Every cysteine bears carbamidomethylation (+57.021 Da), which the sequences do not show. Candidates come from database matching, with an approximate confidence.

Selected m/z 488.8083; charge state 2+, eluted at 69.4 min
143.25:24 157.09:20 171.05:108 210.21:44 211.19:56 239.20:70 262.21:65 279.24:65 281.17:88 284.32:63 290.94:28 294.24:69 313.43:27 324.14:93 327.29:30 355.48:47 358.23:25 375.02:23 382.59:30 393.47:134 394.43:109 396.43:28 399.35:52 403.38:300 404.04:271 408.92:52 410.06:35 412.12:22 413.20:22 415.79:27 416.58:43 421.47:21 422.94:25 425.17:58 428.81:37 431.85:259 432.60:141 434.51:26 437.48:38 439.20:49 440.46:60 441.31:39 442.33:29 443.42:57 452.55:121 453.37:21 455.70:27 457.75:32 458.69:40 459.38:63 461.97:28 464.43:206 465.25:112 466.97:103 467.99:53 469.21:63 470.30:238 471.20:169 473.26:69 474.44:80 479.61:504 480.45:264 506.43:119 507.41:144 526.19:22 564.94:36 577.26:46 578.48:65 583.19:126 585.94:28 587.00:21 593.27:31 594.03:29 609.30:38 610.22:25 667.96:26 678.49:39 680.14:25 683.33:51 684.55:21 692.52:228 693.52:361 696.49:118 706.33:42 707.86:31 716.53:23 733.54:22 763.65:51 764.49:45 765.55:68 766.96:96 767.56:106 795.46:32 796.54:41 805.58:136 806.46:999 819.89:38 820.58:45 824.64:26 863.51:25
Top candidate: AVLDALLAGK[Label:13C(6)] (very strong, 99%)
PTMs: a heavy SILAC label on K10
Chemical formula: C38[13C]6H79N11O13
Share of listed intensity explained: 38%
Precursor neutral mass: 975.602 Da
Residues the ladder does not order: A1-V2
Annotated peaks: 143.25 (a2); 171.05 (b2); 210.21 (y2); 281.17 (y3); 284.32 (b3); 399.35 (b4); 404.04 (y8^2); 470.30 (b5); 479.61 (p-H2O^2); 507.41 (y5); 578.48 (y6); 678.49 (b7-H2O); 693.52 (y7); 696.49 (b7); 767.56 (b8); 806.46 (y8); 824.64 (b9)

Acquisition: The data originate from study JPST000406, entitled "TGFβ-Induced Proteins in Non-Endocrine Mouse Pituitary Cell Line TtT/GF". In terms of species, the sample is from Mus musculus. Conditions of this sample: strain: TtT/GF; material: cultured cells; silac mix: vehicle (light) and TGFβ (heavy); fraction: fraction 13. enzyme=trypsin. The experiment used LTQ Orbitrap as its mass spectrometer. MS2 resolution: low (0.5 m/z tolerance).